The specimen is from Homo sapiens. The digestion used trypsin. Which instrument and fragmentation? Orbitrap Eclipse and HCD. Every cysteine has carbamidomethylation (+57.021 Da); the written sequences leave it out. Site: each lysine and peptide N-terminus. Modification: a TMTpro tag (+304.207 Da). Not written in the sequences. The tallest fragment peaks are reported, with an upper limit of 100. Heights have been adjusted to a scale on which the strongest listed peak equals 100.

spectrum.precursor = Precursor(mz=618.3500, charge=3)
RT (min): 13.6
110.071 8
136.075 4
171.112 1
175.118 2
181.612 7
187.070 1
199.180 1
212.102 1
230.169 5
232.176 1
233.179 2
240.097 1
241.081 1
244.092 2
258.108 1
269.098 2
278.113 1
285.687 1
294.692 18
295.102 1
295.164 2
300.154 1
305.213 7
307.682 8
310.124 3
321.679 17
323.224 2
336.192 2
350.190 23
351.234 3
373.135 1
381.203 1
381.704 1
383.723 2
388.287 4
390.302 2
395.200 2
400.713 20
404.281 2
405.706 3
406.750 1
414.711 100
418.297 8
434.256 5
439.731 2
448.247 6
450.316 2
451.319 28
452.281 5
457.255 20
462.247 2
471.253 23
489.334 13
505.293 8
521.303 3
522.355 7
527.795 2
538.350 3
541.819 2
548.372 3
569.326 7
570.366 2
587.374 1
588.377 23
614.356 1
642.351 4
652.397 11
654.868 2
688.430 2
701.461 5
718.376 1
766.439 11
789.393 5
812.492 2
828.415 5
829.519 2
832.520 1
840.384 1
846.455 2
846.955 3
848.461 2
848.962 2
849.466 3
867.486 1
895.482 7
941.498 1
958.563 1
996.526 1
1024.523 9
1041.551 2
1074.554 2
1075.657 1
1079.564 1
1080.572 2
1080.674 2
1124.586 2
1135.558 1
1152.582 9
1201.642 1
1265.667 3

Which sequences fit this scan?
LAYNEEQIHK [99%]

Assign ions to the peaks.
ion	m/z
H immonium	110.071
Y immonium	136.075
y2++	294.692
whole tag	305.213
y3++	351.234
internal NEE	373.135
a1	390.302
y4-NH3++	406.750
b1	418.297
y1	451.319
b2	489.334
y2-H2O	570.366
y2	588.377
b3	652.397
y3	701.461
y9++	718.376
b4	766.439
y4-NH3	812.492
y4	829.519
a5	867.486
b5	895.482
y5	958.563
a6	996.526
b6	1024.523
a7	1124.586
b7-NH3	1135.558
b7	1152.582
y7	1201.642
b8	1265.667

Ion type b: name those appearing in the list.
b1, b2, b3, b4, b5, b6, b7 and b8.

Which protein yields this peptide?
Serine/threonine-protein kinase TBK1 (TBK1, Q9UHD2), residues 575 to 584.

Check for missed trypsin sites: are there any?
None were missed.